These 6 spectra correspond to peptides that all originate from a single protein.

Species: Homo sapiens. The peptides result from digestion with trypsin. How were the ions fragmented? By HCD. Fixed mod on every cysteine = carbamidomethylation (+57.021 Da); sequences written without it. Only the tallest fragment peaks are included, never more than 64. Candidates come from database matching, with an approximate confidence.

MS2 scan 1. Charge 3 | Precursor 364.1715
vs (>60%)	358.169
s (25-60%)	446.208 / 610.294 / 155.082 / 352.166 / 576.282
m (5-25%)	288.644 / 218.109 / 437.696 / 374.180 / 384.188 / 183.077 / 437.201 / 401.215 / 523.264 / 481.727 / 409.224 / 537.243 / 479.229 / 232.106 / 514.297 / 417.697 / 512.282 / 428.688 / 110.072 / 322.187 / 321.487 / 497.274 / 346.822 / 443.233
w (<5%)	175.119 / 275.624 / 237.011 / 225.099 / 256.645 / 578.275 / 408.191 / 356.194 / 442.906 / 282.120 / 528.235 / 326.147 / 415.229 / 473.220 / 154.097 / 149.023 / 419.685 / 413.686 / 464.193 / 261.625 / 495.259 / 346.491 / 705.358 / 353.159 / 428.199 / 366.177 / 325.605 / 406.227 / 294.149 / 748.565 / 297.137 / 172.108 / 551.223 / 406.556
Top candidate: QAGSHSNSFR - 99%
Fragment matches: 175.119 is y1+, 322.187 is y2+, 409.224 is y3+, 523.264 is y4+, 610.294 is y5+, 374.180 is y6++, 417.697 is y7++, 446.208 is y8++, 481.727 is y9++, 321.487 is y9+++, 297.137 is y5-NH3++, 437.201 is y8-H2O++, 437.696 is y8-NH3++, 183.077 is b2-NH3+, 326.147 is b4-H2O+, 464.193 is b5-NH3+, 232.106 is b5-H2O++, 551.223 is b6-NH3+, 275.624 is b6-H2O++, 172.108 is a2+, 358.169 is parent-H2O+++, 225.099 is int(SH), 282.120 is int(GSH), 353.159 is int(AGSH), 110.072 is imm H

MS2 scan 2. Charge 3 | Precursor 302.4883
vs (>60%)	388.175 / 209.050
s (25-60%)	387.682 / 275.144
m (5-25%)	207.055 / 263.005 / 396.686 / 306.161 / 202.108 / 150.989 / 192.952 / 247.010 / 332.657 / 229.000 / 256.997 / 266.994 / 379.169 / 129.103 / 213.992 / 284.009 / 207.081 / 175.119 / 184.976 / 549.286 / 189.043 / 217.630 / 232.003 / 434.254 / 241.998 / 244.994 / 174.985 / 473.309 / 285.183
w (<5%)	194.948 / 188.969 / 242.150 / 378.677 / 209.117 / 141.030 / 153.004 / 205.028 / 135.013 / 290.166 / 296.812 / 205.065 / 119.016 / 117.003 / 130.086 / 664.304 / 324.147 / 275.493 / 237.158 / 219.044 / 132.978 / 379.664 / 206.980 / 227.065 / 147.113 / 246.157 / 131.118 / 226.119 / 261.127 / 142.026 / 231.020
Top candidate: IQN(deam)DKMR - 99%
Fragment matches: 175.119 is y1+, 306.161 is y2+, 434.254 is y3+, 217.630 is y3++, 549.286 is y4+, 275.144 is y4++, 664.304 is y5+, 332.657 is y5++, 396.686 is y6++, 242.150 is b2+, 209.117 is y3-NH3++, 324.147 is y5-NH3++, 387.682 is y6-H2O++, 388.175 is y6-NH3++, 296.812 is parent-NH3+++

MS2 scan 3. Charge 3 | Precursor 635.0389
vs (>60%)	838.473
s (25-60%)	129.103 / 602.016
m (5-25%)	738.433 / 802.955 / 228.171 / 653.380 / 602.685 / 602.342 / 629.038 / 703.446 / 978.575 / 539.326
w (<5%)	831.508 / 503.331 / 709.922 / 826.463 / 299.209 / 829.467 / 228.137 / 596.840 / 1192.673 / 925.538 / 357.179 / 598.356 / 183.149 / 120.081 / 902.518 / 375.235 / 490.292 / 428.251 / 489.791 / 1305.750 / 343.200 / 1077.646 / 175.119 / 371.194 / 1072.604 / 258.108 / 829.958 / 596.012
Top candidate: VKAEGILDVFQTVKSLR - 99%
Fragment matches: 175.119 is y1+, 375.235 is y3+, 503.331 is y4+, 703.446 is y6+, 831.508 is y7+, 978.575 is y8+, 489.791 is y8++, 1077.646 is y9+, 539.326 is y9++, 1192.673 is y10+, 596.840 is y10++, 1305.750 is y11+, 653.380 is y11++, 709.922 is y12++, 738.433 is y13++, 802.955 is y14++, 838.473 is y15++, 902.518 is y16++, 602.016 is y16+++, 228.171 is b2+, 299.209 is b3+, 428.251 is b4+, 598.356 is b6+, 826.463 is b8+, 925.538 is b9+, 1072.604 is b10+, 829.467 is y15-H2O++, 829.958 is y15-NH3++, 629.038 is parent-H2O+++, 258.108 is int(AEG), 371.194 is int(AEGI), 120.081 is imm F, 490.292 is y8++ isotope

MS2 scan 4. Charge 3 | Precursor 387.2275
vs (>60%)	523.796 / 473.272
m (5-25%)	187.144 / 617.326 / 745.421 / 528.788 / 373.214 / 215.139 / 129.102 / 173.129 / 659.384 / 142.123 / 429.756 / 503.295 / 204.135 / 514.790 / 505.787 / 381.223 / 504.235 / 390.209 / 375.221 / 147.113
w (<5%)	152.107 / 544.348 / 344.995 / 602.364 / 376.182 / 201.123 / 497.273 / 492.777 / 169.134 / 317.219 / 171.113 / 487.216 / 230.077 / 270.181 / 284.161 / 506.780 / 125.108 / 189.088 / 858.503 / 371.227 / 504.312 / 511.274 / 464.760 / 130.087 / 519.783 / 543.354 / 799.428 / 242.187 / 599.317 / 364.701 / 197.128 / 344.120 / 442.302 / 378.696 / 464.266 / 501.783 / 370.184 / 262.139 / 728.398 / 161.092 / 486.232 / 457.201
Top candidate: LTSIKIQNDK - 99%
Fragment matches: 147.113 is y1+, 262.139 is y2+, 376.182 is y3+, 617.326 is y5+, 745.421 is y6+, 373.214 is y6++, 858.503 is y7+, 429.756 is y7++, 473.272 is y8++, 523.796 is y9++, 215.139 is b2+, 543.354 is b5+, 129.102 is y1-H2O+, 130.087 is y1-NH3+, 486.232 is y4-H2O+, 487.216 is y4-NH3+, 599.317 is y5-H2O+, 728.398 is y6-NH3+, 364.701 is y6-NH3++, 464.266 is y8-H2O++, 464.760 is y8-NH3++, 514.790 is y9-H2O++, 197.128 is b2-H2O+, 284.161 is b3-H2O+, 187.144 is a2+, 381.223 is parent-H2O+++, 161.092 is int(TS-CO), 173.129 is int(SI-CO), 189.088 is int(TS), 201.123 is int(SI), 230.077 is int(ND), 242.187 is int(IK), 442.302 is int(SIKI)

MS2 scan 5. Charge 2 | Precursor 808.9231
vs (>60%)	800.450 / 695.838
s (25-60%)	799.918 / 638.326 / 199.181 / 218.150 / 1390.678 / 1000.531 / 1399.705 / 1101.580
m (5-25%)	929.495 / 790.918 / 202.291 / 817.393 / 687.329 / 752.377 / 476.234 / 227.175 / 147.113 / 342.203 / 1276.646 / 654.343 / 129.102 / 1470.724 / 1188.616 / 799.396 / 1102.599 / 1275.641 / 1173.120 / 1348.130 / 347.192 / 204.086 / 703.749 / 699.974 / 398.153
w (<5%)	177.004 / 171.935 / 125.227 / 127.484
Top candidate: LIN(deam)SSTAEPVKEEAK - 99%
Fragment matches: 147.113 is y1+, 218.150 is y2+, 347.192 is y3+, 476.234 is y4+, 800.450 is y7+, 929.495 is y8+, 1000.531 is y9+, 1101.580 is y10+, 1188.616 is y11+, 1275.641 is y12+, 638.326 is y12++, 1390.678 is y13+, 695.838 is y13++, 752.377 is y14++, 227.175 is b2+, 342.203 is b3+, 817.393 is b8+, 1399.705 is b13+, 1470.724 is b14+, 129.102 is y1-H2O+, 687.329 is y13-NH3++, 199.181 is a2+, 799.918 is parent-H2O++, 654.343 is int(PVKEEA), 1276.646 is y12+ isotope

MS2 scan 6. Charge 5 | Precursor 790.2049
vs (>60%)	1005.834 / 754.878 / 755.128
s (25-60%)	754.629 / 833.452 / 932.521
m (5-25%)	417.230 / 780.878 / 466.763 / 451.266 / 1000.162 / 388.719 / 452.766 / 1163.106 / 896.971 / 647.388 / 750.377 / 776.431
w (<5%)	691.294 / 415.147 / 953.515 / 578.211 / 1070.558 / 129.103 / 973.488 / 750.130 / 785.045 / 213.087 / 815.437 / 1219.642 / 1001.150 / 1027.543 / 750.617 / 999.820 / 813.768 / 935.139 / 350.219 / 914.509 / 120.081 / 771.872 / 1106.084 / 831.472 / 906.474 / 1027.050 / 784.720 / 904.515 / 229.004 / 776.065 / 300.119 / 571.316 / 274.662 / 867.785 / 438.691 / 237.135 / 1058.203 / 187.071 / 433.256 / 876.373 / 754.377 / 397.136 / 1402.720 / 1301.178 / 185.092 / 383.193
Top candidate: VHLTPVEGVPDSDYINASFINGYQEKNKFIAAQGPK - 99%
Fragment matches: 571.316 is y6+, 831.472 is y8+, 896.971 is y16++, 953.515 is y17++, 1027.050 is y18++, 1070.558 is y19++, 1106.084 is y20++, 1163.106 is y21++, 1219.642 is y22++, 1301.178 is y23++, 867.785 is y23+++, 935.139 is y25+++, 973.488 is y26+++, 1005.834 is y27+++, 237.135 is b2+, 350.219 is b3+, 451.266 is b4+, 274.662 is b5++, 647.388 is b6+, 776.431 is b7+, 388.719 is b7++, 833.452 is b8+, 417.230 is b8++, 932.521 is b9+, 466.763 is b9++, 129.103 is y1-H2O+, 433.256 is b4-H2O+, 815.437 is b8-H2O+, 914.509 is b9-H2O+, 185.092 is int(PD-CO), 187.071 is int(EG), 213.087 is int(PD), 300.119 is int(PDS), 383.193 is int(PVEG), 415.147 is int(PDSD), 578.211 is int(PDSDY), 691.294 is int(PDSDYI), 120.081 is imm F, 1027.543 is y18++ isotope

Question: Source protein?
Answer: Receptor-type tyrosine-protein phosphatase alpha (PTPRA, P18433).

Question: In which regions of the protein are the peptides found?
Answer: LINSSTAEPVKEEAK (34-48), QAGSHSNSFR (182-191), VHLTPVEGVPDSDYINASFINGYQEKNKFIAAQGPK (282-317), LTSIKIQNDK (540-549), IQNDKMR (545-551), VKAEGILDVFQTVKSLR (752-768).

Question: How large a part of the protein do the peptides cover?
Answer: Sequence coverage is 11% (90 of 802 residues).